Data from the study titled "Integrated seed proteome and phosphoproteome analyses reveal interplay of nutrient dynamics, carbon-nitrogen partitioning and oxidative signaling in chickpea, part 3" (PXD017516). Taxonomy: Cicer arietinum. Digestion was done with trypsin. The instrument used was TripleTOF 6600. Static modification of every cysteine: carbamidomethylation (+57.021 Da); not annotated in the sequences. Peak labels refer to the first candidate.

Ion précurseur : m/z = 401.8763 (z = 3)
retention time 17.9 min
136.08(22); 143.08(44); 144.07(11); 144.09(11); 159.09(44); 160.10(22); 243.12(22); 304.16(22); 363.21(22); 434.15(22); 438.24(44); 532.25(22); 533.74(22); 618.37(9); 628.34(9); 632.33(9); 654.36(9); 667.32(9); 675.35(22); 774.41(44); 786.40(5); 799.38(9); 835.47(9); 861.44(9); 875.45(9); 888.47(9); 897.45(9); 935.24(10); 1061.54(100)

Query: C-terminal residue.
Arginine, symbol R.

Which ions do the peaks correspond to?
304.16 = y2; 675.35 = y5; 774.41 = y6; 875.45 = y7; 438.24 = y7++; 1061.54 = y8; 143.08 = b2; 144.07 = y2-NH3++; 159.09 = immonium W

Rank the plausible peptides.
AAWTVNKEER - 99%

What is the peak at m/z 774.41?
The annotation at m/z 774.41 is y6, which stands for the last 6 residues (VNKEER), charge 1+.

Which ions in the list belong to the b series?
b2.

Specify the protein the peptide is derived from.
glutathione transferase (LOC101494097, A0A1S2YMX2), residues 115 to 124.

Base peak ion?
The ion observed at m/z 1061.54 is y8. It represents the last 8 residues (WTVNKEER), charge 1+.